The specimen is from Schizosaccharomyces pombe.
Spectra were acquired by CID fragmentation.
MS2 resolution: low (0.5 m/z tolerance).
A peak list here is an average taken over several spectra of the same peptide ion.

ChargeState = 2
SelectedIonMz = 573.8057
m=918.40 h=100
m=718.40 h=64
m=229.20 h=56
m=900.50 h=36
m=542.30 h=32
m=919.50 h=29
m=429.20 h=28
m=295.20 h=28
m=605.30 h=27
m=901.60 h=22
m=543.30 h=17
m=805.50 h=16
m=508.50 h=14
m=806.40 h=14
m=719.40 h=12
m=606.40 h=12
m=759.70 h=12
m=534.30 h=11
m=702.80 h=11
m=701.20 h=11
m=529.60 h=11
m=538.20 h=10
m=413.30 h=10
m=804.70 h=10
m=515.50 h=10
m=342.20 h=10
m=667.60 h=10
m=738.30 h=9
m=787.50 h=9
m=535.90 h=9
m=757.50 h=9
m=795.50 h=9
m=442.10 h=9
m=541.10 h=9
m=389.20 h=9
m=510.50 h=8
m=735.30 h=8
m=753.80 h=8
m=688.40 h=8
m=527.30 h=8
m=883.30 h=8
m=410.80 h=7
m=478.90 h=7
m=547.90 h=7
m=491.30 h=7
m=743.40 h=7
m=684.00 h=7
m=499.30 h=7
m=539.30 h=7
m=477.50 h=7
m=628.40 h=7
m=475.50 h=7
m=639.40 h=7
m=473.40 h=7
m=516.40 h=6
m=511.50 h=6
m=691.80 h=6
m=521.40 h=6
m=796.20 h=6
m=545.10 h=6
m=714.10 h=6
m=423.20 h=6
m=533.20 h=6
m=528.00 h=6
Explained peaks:
229.20	y2
342.20	y3
429.20	y4
542.30	y5
605.30	b5
606.40	b5 isotope
718.40	b6
719.40	b6 isotope
787.50	b7-H2O
805.50	b7
900.50	b8-H2O
901.60	b8-H2O isotope
918.40	b8
919.50	b8 isotope
ID: ENFDVLSIPL, 90%
Theoretical neutral mass: 1145.5968 Da
Cleavages seen: 4 of 9
Protein: Apoptosis-inducing factor 1 (aif1, Q10499)
Protein positions: 602-611
Protein's organism: Schizosaccharomyces pombe
Stretches of unproven order: E1-V5, P9-L10